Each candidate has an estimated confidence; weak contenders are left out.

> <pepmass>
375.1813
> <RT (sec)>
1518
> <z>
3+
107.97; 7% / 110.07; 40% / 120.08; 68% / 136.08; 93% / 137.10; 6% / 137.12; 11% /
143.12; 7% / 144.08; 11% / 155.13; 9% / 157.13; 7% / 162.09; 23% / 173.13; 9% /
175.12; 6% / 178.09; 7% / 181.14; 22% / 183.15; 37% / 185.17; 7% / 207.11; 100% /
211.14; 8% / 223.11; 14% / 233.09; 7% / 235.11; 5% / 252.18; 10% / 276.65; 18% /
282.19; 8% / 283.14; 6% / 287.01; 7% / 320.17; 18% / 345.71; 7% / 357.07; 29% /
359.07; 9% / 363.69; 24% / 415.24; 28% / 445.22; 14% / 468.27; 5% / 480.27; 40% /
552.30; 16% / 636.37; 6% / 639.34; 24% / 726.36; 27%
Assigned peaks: 110.07: imm H; 120.08: imm F; 136.08: imm Y; 181.14: y(1); 207.11: a(2); 235.11: b(2); 252.18: y(2); 276.65: y(4)++; 320.17: y(5)++; 363.69: y(6)++; 415.24: y(3); 445.22: y(7)++; 552.30: y(4); 639.34: y(5); 726.36: y(6)
Likeliest peptide: SFYSSHYAR[Label:13C(6)] [0.99]
PTMs: a heavy SILAC label on R9
Formula: C45[13C]6H68N14O15
Calculated mass: 1122.5190 Da
Precursor mass error: +2.7 ppm
Intensity explained: 63%
Bond coverage: 7 of 8
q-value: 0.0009
Residues the ladder does not order: S1-F2

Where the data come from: The sample under study is from Homo sapiens. Sample details: strain: SNU-16; material: cells; health: stomach cancer; fraction: fraction 6. Digestion of the proteins employed trypsin. Setup: Q Exactive, HCD.